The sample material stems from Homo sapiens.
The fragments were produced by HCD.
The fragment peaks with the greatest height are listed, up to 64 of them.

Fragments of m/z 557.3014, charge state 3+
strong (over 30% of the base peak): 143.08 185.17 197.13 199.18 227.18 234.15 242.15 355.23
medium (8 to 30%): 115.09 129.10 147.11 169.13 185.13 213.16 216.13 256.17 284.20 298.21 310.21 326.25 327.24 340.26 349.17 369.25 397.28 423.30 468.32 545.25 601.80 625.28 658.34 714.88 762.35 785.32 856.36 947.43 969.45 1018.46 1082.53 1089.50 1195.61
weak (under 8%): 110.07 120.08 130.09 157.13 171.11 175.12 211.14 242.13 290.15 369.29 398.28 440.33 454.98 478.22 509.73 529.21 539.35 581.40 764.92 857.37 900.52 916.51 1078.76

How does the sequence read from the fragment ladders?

The precursor has m/z 557.3014 and charge 3+, which gives a neutral mass of 1668.882 Da.

y ladder as read from the C-terminus, with water plus a proton (19.018) as the base:
y1 147.11: +128.09 = K
y2 234.15: +87.04 = S
y3 349.17: +115.02 = D
y4 478.22: +129.05 = E
y5 625.28: +147.06 = F
y6 762.35: +137.07 = H
y8 947.43: +185.08 = possibly A + N, or G + Q (order not shown)
y9 1018.46: +71.03 = A
y10 1089.50: +71.04 = A
Remaining mass between the last y ion and MH+: 580.39 = a gap, not read here

b series | from N-terminus | start H+ (1.007):
b2 143.08: +142.07 = a mass that would fit A + A
b3 242.15: +99.07 = V
b4 355.23: +113.08 = L/I
b5 468.32: +113.09 = L/I
b6 581.40: +113.08 = L/I

Combined: (142.07 Da)VLLLAA(185.08 Da)HFEDSK. These steps give only the mass of each gap. Leu and Ile weigh the same, so both are written L.

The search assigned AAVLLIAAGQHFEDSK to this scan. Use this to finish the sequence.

142.07: AA, 142.074 by calculation
185.08: GQ, 185.080 by calculation
Total: 1668.884 Da calculated, 1668.882 Da from the precursor.

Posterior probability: 99%
Assignments: 110.07 = Imm-H, 115.09 = a2, 120.08 = Imm-F, 129.10 = y1-H2O, 130.09 = y1-NH3, 143.08 = b2, 147.11 = y1, 157.13 = int IA-CO, 171.11 = int AV, 185.13 = int IA, 185.17 = int VL-CO, 199.18 = int LL-CO, 213.16 = int VL, 216.13 = y2-H2O, 227.18 = int LL, 234.15 = y2, 242.15 = b3, 256.17 = int IAA, 284.20 = int AVL, 298.21 = int LIA, 326.25 = int VLL, 327.24 = a4, 340.26 = int LLI, 349.17 = y3, 355.23 = b4, 369.25 = int LIAA, 397.28 = int AVLL, 440.33 = a5, 468.32 = b5, 478.22 = y4, 509.73 = y9++, 529.21 = int HFED, 545.25 = y10++, 581.40 = b6, 601.80 = y11++, 625.28 = y5, 658.34 = y12++, 714.88 = y13++, 762.35 = y6, 947.43 = y8, 1018.46 = y9, 1089.50 = y10